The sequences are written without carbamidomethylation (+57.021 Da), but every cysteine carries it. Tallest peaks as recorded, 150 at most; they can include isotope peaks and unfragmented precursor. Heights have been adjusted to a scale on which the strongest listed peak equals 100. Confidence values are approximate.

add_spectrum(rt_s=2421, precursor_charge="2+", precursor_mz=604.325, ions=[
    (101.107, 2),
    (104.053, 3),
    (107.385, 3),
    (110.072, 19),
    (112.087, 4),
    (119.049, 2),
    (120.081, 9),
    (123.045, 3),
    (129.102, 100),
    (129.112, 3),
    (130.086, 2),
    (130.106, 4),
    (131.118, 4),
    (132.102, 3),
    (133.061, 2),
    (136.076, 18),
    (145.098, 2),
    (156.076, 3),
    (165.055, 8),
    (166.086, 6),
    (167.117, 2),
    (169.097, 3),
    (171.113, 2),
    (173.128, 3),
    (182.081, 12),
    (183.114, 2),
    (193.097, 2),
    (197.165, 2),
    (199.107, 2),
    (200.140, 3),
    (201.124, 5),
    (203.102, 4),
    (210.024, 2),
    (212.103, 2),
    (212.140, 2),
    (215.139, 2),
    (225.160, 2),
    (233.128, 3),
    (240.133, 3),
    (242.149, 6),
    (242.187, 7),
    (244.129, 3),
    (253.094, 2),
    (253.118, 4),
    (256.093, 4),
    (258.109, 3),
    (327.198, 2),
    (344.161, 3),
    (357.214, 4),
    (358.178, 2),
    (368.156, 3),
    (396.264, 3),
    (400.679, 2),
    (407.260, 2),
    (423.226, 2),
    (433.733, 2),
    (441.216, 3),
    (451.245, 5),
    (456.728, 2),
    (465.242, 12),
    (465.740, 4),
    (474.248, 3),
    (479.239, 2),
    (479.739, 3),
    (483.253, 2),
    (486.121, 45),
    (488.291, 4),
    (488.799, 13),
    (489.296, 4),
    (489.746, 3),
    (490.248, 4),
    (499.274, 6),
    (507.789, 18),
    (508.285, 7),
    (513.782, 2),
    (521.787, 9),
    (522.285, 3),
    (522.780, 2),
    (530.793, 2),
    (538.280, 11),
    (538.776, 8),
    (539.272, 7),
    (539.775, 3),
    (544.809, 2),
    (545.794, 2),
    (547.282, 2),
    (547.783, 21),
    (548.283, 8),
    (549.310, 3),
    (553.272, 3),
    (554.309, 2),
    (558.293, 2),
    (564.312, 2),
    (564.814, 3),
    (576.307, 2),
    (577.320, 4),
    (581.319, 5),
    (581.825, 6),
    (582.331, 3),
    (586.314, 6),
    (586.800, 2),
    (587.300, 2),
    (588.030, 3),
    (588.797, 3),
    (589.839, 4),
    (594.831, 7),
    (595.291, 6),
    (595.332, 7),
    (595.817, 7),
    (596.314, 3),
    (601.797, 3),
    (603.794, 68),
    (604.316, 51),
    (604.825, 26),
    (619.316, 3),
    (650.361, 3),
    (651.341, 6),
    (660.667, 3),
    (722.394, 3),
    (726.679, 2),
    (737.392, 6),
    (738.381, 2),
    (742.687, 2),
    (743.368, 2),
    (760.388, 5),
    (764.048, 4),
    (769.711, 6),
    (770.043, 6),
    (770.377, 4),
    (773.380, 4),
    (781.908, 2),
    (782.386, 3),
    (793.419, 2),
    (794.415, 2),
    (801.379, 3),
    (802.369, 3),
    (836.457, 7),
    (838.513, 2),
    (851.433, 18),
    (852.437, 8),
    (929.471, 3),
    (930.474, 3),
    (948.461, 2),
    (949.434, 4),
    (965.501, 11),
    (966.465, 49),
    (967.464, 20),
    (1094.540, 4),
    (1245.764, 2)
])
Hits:
1. LKDNSTRNIF | 99%
PTMs: none
Formula: C52H86N16O17
Monoisotopic mass: 1206.6357 Da
Share of listed intensity explained: 24%
Bonds covered: 8 of 9
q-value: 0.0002
Stretches of unproven order: R7-N8
Peak assignments: 101.107: K immonium, 112.087: R-NH3 immonium, 120.081: F immonium, 129.112: R immonium, 166.086: y1, 225.160: b2-NH3, 242.187: b2, 357.214: b3, 456.728: b8-NH3^2, 465.242: b8^2, 465.740: b8^2 M+1, 521.787: b9^2, 522.285: b9^2 M+1, 547.783: y9^2, 548.283: y9^2 M+1, 549.310: y4, 558.293: b5, 595.817: p-NH3^2, 596.314: p-NH3^2 M+1, 650.361: y5, 737.392: y6, 851.433: y7, 852.437: y7 M+1, 929.471: b8, 930.474: b8 M+1, 948.461: y8-H2O, 949.434: y8-NH3, 966.465: y8, 967.464: y8 M+1, 1094.540: y9

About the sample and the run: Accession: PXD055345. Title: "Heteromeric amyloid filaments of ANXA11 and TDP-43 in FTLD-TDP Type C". Sample organism: Homo sapiens. Sample details: material: prefrontal cortex, sarkosyl-insoluble filament extract; clinical group: FTLD-TDP type C; extract: sarkosyl-insoluble, chymotrypsin digest; fraction: 4. The digesting enzyme was chymotrypsin. Recorded with HCD fragmentation (instrument: Q Exactive Plus).